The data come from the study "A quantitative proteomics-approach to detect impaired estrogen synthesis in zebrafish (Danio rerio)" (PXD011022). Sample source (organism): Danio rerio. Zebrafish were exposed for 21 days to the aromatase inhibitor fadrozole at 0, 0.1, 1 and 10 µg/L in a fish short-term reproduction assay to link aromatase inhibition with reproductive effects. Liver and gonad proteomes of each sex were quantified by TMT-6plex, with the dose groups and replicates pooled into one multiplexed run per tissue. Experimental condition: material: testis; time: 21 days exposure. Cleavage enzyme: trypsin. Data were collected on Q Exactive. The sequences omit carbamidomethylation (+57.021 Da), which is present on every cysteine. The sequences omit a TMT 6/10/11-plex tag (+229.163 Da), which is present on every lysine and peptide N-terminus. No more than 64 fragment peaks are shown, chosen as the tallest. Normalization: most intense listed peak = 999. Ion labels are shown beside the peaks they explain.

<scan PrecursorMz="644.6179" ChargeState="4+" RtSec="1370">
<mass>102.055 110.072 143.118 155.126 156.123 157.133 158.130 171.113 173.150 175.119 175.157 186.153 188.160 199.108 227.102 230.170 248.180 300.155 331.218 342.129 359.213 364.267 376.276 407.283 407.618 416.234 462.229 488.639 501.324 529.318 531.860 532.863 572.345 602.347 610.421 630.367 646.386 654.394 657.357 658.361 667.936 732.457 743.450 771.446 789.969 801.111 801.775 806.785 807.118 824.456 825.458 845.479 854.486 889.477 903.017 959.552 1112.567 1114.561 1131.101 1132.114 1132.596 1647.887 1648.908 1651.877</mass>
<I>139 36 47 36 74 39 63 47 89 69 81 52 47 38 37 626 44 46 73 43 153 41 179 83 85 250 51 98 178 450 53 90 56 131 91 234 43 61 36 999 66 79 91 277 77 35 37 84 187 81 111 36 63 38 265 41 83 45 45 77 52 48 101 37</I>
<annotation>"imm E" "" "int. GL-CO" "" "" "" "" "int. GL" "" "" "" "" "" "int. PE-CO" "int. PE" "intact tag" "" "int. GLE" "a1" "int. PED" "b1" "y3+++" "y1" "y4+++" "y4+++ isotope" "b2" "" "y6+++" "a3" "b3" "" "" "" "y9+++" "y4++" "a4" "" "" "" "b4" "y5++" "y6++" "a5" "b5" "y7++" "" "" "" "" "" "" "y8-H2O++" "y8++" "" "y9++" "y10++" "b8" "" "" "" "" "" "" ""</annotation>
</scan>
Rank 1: EGLELPEDEDEKKK (almost certain, 99%)
PTMs: only the fixed ones
Formula: C102[13C]16H195N21[15N]4O37
Precursor mass error: -5.4 ppm
Bonds covered: 12 of 13
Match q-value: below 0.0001
Source protein: Heat shock protein HSP 90-beta (hsp90ab1, O57521)
Position in protein: 538-551
Protein's organism: Danio rerio
Order not fixed by the main ion series: none